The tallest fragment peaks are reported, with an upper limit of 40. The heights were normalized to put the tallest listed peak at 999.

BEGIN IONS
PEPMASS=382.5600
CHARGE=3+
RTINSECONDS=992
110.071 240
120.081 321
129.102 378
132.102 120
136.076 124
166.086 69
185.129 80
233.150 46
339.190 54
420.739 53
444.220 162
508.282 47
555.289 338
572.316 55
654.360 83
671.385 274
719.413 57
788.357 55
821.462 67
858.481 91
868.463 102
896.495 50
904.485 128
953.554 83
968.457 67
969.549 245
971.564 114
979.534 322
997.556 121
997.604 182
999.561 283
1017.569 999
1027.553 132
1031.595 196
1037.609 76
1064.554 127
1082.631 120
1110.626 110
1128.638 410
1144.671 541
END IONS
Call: KTRADVKGGTL
Posterior probability: 99%
Modified residues: none; Matched intensity: 34%; Cleavages seen: 5 of 10; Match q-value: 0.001; Protein match: UTP--glucose-1-phosphate uridylyltransferase (UGP2, Q16851); Organism: Homo sapiens; Order not fixed by the main ion series: T2-D5, K7-G9
Peak assignments: 132.102 (y1), 233.150 (y2), 444.220 (internal TRAD), 555.289 (b5-NH3), 572.316 (b5), 654.360 (b6-NH3), 671.385 (b6), 896.495 (b9-NH3), 999.561 (y10-H2O), 1017.569 (y10)

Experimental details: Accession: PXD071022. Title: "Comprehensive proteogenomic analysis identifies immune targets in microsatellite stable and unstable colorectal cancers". Sample origin: Homo sapiens. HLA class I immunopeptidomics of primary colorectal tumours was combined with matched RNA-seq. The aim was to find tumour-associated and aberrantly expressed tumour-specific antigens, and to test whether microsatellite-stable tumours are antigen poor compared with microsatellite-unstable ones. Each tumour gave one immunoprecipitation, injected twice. Prep note: protease digestion skipped. Tandem mass spectra were obtained on Orbitrap Ascend.